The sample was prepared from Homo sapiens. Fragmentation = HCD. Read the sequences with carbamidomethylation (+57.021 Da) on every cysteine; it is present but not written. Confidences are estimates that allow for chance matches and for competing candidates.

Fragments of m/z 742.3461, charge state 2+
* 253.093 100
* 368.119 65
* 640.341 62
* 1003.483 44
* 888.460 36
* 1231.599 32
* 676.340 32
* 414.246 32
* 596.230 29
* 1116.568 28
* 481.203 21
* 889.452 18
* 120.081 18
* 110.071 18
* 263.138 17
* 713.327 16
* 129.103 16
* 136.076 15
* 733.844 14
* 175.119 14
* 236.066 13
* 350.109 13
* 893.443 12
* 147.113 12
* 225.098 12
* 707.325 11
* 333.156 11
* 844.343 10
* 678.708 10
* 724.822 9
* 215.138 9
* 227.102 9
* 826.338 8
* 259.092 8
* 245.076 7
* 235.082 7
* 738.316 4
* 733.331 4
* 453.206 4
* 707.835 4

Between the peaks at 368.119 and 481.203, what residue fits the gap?
Peak-to-peak difference 113.084; matches leucine or isoleucine (L/I), residue mass 113.084.

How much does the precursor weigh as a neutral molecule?
Taking the proton mass 1.00728 off the m/z and then multiplying by 2 gives 1482.678 Da.

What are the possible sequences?
DHDLDFTPEPAAR, 0.99

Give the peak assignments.
253.09 = b2 | 368.12 = b3 | 640.34 = y6 | 1003.48 = y9 | 888.46 = y8 | 1231.60 = y11 | 414.25 = y4 | 596.23 = b5 | 1116.57 = y10 | 481.20 = b4 | 120.08 = imm. F | 110.07 = imm. H | 175.12 = y1 | 350.11 = b3-H2O | 225.10 = a2 | 844.34 = b7 | 227.10 = internal-PE | 826.34 = b7-H2O | 235.08 = b2-H2O | 733.33 = precursor-H2O++ | 453.21 = a4

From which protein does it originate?
Myeloperoxidase (MPO, P05164), residues 260 to 272.

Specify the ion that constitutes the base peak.
The ion observed at m/z 253.093 is b2. It represents the first 2 residues (DH), charge 1+.

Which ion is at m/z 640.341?
Peak at m/z 640.341, assigned y6: the last 6 residues (PEPAAR), charge 1+.